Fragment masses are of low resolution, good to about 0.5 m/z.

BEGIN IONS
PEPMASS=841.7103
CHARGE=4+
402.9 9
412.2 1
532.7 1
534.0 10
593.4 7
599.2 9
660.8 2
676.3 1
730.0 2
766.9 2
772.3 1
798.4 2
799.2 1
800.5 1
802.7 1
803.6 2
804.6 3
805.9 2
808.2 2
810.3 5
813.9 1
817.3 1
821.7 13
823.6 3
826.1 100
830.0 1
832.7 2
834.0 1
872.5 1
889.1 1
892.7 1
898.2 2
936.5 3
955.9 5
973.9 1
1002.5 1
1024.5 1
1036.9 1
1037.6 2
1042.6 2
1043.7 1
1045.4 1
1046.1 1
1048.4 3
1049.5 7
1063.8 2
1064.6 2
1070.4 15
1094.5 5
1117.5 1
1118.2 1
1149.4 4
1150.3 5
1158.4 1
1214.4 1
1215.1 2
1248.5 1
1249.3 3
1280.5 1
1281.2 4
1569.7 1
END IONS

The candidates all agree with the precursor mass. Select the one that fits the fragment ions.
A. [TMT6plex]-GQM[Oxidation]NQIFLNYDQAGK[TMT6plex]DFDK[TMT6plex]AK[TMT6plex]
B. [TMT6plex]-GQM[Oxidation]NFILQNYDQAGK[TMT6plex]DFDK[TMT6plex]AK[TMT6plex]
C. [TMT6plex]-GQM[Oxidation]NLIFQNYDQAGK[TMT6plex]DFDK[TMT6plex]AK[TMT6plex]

[TMT6plex]-GQM[Oxidation]NFILQNYDQAGK[TMT6plex]DFDK[TMT6plex]AK[TMT6plex], option B. In terms of matched b and y ions, the counts are 18 for A, 23 for B and 20 for C.

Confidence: 0.99
Marked peaks:
402.9	y3^2+
534.0	y5^2+
599.2	y10^3+
730.0	y13^3+
798.4	y8^2+
804.6	y3
810.3	y15^3+
823.6	b5
898.2	y10^2+
936.5	b6
955.9	y11^2+
1049.5	b7
1094.5	y13^2+